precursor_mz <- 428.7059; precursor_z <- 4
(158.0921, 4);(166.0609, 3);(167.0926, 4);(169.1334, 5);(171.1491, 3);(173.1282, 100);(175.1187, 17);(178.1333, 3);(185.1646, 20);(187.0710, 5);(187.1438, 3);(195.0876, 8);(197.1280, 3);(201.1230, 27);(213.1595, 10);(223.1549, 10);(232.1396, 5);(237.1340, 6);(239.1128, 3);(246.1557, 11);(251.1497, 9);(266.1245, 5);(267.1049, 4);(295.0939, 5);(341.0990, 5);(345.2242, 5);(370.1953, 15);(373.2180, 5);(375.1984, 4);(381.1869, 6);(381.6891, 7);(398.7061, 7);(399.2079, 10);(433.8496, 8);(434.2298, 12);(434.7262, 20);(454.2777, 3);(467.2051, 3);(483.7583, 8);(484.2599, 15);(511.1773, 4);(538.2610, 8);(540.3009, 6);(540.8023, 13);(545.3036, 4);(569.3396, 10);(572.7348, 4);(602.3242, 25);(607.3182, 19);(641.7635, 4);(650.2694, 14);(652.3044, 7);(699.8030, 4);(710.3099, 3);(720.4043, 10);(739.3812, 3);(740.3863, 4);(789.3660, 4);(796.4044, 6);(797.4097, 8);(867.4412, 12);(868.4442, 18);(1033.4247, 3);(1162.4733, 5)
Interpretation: LTVVHEEDHNYEAR, very high
Modified residues: none | Intensity explained: 17% | Backbone bonds with an ion: 10 of 13 | Organism: Ruegeria pomeroyi | Precursor neutral mass: 1710.794 Da
Ions assigned:
* 158.09 = y1-NH3
* 175.12 = y1
* 187.14 = a2
* 197.13 = b2-H2O
* 246.16 = y2
* 375.20 = y3
* 433.85 = y10^3+
* 538.26 = y4
* 572.73 = y9-H2O^2+
* 641.76 = y10-NH3^2+
* 650.27 = y10^2+
* 652.30 = y5
* 699.80 = y11^2+
* 789.37 = y6
* 1033.42 = y8
* 1162.47 = y9
Probable co-eluting peptide: TVIVAGHGAEAVR [z=3] - b2 201.12, y3 345.22, y5 545.30, y6 602.32, y7 739.38, y8 796.40, y9 867.44

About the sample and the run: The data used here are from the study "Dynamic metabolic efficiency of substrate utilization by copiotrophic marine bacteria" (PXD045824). Species in the dataset: Alteromonas macleodii and Ruegeria pomeroyi DSS-3. Recorded for this sample: strain: DSS-3; material: cells; medium: acetate. Digestion was done with trypsin. Acquired on Orbitrap Fusion.